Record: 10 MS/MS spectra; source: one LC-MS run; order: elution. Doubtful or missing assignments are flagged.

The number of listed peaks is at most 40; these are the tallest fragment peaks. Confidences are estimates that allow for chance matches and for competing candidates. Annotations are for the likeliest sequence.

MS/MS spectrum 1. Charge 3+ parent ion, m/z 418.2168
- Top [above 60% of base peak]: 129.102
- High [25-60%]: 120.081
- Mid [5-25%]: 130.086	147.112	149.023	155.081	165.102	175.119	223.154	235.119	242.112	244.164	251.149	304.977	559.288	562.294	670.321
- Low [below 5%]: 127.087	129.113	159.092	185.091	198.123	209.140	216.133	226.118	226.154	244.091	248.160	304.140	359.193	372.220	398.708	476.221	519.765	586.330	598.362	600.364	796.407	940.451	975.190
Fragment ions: y1 147.112, y2 248.160, y4 562.294, y6 796.407, y6^2+ 398.708, y8 940.451, b2 216.133, y1-18 129.102, y1-17 130.086, y3-17 359.193, b2-18 198.123, immonium W 159.092
Best match: SKPGSPHWQTK
Match confidence: very likely
Not ruled out: none found
Modified residues: none
Error: -5.9 ppm
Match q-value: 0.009
Protein: Mediator of RNA polymerase II transcription subunit 17 (Med17, Q8VCD5)

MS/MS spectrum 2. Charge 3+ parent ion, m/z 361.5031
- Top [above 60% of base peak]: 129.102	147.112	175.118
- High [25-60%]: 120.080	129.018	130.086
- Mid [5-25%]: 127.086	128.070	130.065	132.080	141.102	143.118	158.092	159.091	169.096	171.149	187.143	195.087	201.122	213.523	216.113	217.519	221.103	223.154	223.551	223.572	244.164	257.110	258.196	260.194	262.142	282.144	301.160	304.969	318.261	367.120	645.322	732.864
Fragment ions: none made
Best match: unassigned

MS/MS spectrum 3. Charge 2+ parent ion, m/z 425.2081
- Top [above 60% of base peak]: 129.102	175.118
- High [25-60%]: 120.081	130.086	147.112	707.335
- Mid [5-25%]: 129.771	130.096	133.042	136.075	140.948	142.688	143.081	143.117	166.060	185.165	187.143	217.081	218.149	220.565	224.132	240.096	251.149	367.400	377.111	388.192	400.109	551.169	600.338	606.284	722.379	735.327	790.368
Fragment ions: none made
Best match: not identified

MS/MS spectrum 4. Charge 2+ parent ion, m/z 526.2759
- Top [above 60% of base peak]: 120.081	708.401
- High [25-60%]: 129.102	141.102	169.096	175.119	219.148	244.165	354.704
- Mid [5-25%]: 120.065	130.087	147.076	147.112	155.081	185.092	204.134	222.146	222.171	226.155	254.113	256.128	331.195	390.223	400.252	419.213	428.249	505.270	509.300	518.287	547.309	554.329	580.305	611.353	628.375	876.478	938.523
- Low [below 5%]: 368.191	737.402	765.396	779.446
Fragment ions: none made
Best match: unidentified

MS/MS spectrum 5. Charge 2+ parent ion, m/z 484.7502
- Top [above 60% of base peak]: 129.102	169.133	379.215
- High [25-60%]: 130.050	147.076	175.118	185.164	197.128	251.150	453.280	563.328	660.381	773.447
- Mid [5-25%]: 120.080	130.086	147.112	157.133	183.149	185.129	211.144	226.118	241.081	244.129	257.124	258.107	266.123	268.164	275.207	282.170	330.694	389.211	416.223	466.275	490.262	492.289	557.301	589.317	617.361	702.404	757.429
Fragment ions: none made
Best match: none found

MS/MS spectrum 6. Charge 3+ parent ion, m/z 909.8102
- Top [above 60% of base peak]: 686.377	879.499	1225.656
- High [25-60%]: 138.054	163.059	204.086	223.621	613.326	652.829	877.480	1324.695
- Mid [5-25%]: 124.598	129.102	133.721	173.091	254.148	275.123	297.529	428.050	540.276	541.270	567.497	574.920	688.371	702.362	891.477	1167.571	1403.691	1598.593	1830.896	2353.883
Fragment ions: y6 686.377, y11 1225.656, y11^2+ 613.326, y12 1324.695, b2 173.091, b11 1167.571, b12^2+ 652.829, b13 1403.691, b13^2+ 702.362, y1-18 129.102, b3-18 254.148, internal PQEGK 540.276
Best match: ATVQGAQHVFQHVVPQEGKPVTNQK
Match confidence: very likely
Not ruled out: none found
Modified residues: none
Error: -6.0 ppm
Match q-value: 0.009
Protein: Bleomycin hydrolase (Blmh, Q8R016)

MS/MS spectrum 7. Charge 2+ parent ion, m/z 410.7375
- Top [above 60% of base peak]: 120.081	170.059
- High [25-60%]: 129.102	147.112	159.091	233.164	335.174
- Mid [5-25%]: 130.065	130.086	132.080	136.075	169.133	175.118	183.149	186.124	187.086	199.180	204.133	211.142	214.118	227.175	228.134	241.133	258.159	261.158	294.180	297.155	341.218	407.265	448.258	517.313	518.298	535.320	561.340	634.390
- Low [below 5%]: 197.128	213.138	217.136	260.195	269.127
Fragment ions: none made
Best match: unknown

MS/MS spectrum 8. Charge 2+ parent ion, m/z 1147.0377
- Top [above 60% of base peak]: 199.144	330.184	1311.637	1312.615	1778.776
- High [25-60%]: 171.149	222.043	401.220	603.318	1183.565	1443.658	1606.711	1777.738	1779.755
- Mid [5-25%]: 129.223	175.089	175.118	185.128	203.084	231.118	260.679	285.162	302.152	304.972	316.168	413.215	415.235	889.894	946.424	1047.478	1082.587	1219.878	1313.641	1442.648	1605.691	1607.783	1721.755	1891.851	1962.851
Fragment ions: none made
Best match: unknown

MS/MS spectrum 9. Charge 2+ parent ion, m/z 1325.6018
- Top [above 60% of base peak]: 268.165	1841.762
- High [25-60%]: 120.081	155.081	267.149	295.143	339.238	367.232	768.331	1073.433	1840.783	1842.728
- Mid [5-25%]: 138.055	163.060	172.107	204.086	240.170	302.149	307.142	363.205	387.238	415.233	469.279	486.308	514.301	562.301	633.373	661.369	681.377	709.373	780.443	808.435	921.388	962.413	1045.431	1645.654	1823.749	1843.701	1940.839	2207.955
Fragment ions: none made
Best match: unidentified

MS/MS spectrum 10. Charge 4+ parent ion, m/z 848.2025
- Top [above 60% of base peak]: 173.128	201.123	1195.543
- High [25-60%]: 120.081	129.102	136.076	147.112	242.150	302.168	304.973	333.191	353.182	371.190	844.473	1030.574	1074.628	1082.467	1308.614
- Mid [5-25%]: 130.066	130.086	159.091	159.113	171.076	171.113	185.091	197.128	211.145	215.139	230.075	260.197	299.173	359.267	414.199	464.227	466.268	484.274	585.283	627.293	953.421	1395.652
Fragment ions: none made
Best match: unassigned

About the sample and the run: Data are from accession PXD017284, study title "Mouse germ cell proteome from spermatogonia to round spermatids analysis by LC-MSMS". The material is from Mus musculus. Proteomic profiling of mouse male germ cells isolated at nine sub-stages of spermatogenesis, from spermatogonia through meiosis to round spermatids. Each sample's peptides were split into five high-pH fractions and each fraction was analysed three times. The sample: material: male germ cells; fraction: fraction 5. Protein digestion was performed with trypsin. Instrument = Q Exactive HF; fragmentation = HCD.